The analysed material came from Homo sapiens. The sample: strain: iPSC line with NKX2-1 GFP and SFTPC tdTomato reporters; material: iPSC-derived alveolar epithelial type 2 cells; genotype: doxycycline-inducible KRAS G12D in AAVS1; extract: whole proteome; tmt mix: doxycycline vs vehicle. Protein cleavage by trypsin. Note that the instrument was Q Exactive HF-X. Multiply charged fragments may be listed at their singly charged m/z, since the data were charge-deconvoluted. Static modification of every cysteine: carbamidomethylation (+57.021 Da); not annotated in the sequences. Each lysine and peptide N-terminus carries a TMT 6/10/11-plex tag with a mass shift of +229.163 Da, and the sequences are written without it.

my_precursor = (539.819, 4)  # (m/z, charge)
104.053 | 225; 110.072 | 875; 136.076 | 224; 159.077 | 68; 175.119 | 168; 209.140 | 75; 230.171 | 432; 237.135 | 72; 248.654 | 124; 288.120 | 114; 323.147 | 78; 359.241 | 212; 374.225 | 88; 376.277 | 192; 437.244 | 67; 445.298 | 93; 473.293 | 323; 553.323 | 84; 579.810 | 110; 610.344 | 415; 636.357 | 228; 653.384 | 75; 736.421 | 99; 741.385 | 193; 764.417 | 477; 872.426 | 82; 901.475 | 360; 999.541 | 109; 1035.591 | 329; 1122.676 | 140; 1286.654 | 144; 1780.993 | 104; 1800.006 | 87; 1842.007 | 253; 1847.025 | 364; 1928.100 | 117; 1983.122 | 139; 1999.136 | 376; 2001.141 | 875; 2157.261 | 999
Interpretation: GKFEDMAKADK
Assignment confidence: 60%
Precursor neutral mass: 2155.247 Da
Annotation: Imm-M = 104.053 | cleaved tag = 230.171 | y1 = 376.277 | y2-H2O = 473.293 | y7-NH3 2+ = 610.344 | b5 = 1035.591 | b10 = 1780.993